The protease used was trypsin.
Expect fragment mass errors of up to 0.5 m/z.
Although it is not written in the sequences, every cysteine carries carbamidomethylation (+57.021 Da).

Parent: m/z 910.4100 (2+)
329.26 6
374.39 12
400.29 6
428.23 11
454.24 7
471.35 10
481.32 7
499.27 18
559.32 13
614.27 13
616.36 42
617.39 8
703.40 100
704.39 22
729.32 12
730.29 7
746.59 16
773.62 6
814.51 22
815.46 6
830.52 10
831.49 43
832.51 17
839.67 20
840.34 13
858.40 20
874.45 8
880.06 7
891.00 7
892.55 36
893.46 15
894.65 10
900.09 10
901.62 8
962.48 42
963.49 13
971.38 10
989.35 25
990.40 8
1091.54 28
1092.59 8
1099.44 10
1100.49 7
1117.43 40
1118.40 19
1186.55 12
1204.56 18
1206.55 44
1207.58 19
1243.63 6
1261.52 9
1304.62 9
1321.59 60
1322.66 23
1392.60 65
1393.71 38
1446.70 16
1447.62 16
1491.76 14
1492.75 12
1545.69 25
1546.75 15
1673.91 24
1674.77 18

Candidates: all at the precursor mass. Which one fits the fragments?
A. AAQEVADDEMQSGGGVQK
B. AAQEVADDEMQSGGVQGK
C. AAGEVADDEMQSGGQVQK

C = AAGEVADDEMQSGGQVQK.

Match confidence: 0.99
Ions assigned: 703.40 = y7 | 1392.60 = y13 | 1321.59 = y12 | 1206.55 = y11 | 831.49 = y8 | 616.36 = y6 | 962.48 = y9 | 1117.43 = b11 | 1393.71 = y13+i | 1091.54 = y10 | 1545.69 = b16 | 989.35 = b10 | 1322.66 = y12+i | 704.39 = y7+i | 814.51 = y8-17 | 839.67 = y16^2 | 858.40 = b9 | 1118.40 = b11+i | 1207.58 = y11+i | 1204.56 = b12 | 499.27 = b6 | 832.51 = y8+i | 1446.70 = b15 | 746.59 = y14^2 | 1447.62 = b15+i | 1546.75 = b16+i | 1491.76 = y14 | 559.32 = y5 | 840.34 = b9-18 | 614.27 = b7 | 963.49 = y9+i | 729.32 = b8 | 1492.75 = y14+i | 374.39 = y3 | 1186.55 = b12-18 | 428.23 = b5 | 971.38 = b10-18 | 1099.44 = b11-18 | 471.35 = a6 | 1304.62 = y12-17 | 1261.52 = b13 | 617.39 = y6+i | 901.62 = parent-18^2 | 990.40 = b10+i | 1092.59 = y10+i | 730.29 = b8+i | 481.32 = b6-18 | 1243.63 = b13-18 | 400.29 = a5 | 329.26 = b4 | 815.46 = y8-17+i